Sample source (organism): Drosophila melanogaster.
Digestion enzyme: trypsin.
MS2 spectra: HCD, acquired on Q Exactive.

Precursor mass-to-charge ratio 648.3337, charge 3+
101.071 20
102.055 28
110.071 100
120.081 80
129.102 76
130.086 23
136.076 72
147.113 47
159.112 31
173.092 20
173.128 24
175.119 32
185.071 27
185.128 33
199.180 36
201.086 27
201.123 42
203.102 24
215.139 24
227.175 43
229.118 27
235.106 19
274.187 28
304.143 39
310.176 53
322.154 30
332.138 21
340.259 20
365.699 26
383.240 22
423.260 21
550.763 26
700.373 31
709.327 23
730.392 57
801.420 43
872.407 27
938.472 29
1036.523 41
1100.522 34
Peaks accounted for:
y1	147.113
y3	383.240
y9	1100.522
y9++	550.763
b7	730.392
b7++	365.699
y1-H2O	129.102
y1-NH3	130.086
y9-CH4SO	1036.523
immonium H	110.071
Match: KVAM(ox)VNAIPMNM(ox)LDHVK
Confidence in the match: 0.50
Other candidates: KVAM(ox)VNAIPM(ox)NMLDHVK [0.40]
Localization is not certain.
Measured neutral mass: 1941.979 Da